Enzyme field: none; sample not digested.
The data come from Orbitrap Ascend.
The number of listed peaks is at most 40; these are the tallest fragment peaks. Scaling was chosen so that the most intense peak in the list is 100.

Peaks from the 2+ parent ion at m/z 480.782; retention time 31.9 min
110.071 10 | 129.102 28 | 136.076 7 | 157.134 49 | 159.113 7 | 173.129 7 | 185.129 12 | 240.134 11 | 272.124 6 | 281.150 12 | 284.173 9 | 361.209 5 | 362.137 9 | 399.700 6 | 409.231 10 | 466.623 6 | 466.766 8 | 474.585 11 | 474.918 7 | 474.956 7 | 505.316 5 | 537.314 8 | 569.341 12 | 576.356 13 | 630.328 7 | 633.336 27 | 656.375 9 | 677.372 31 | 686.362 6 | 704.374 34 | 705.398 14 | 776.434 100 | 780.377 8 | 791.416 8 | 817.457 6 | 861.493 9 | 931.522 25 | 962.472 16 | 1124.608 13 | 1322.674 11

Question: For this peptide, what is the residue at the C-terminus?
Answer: It is lysine (K).

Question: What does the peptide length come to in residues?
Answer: 9 residues.

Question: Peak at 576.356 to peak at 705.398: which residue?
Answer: The residue mass of glutamate (E) is 129.043, which matches the gap of 129.042.

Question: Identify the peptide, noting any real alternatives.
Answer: AIAEAMKVK
Confidence: almost certain

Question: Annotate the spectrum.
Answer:
y1-H2O: 129.102
a2: 157.134
b2: 185.129
int. AEA: 272.124
y4: 505.316
y5: 576.356
y6: 705.398
y7: 776.434

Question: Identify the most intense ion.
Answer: The ion y7 accounts for m/z 776.434: the last 7 residues (AEAMKVK), charge 1+.

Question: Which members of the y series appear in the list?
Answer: y4, y5, y6 and y7.

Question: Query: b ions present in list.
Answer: b2.

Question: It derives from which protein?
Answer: Dachshund homolog 1 (DACH1, Q9UI36), residues 337 to 345.